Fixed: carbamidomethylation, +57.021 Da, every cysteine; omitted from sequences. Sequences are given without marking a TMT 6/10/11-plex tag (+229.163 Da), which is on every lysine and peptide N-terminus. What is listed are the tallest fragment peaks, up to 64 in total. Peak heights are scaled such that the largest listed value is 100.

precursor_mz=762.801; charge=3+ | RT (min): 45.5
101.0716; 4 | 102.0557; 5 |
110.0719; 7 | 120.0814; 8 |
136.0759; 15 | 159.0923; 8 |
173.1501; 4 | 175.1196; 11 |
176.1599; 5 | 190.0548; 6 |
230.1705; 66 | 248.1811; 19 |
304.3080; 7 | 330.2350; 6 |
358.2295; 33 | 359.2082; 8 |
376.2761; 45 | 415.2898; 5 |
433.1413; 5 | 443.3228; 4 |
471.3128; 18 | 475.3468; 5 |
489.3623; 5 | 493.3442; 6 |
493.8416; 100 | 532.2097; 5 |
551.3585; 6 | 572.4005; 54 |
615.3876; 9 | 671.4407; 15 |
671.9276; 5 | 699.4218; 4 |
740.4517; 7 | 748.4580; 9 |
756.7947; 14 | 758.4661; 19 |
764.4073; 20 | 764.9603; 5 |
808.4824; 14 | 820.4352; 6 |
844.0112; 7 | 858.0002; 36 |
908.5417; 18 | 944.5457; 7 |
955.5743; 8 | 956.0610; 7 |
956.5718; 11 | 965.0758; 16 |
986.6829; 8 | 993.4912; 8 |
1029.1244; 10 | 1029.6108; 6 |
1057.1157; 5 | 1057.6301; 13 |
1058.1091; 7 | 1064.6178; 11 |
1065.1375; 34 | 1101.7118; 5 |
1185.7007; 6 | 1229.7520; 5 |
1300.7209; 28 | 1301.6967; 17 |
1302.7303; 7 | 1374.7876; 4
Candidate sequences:
* QITVSWLQDGKPVK, probability 99%
Formula: C97[13C]12H179N22[15N]3O27 | Calculated mass: 2285.3716 Da | Matched intensity: 68% | Backbone bonds with an ion: 11 of 13 | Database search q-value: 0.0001 | Measured neutral mass: 2285.381 Da | Residues whose order the peaks leave open: T3-V4, G10-K11
What each peak is: y(5)(2+) at 493.84, tag ion at 230.17, y(3) at 572.40, y(1) at 376.28, b(11)(2+) at 858.00, b(1) at 358.23, b(9) at 1300.72, b(5) at 758.47, y(12)(2+) at 908.54, b(2) at 471.31, y(13)(2+) at 965.08, b(4) at 671.44, parent-H2O(3+) at 756.79, y(10)(2+) at 808.48, b(7) at 1057.63, y(13)-NH3(2+) at 956.57, y(7)(2+) at 615.39, W immonium at 159.09, y(5) at 986.68, b(6) at 944.55, b(5)-H2O at 740.45, b(13)(2+) at 956.06, y(6)(2+) at 551.36, a(1) at 330.24, b(8) at 1185.70, y(6) at 1101.71, y(2) at 475.35, GK internal at 415.29, y(7) at 1229.75, y(8)(2+) at 671.93, y(9)(2+) at 764.96, Q immonium at 101.07, a(2) at 443.32

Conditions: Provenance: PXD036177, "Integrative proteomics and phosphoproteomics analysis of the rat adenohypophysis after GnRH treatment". Sample: Rattus norvegicus. Sample details: material: adenohypophysis; multiplexed conditions: negative control and GnRH (gonadorelin) treated. Peptides were produced with trypsin as the protease. Instrument: Q Exactive HF; fragmentation: HCD.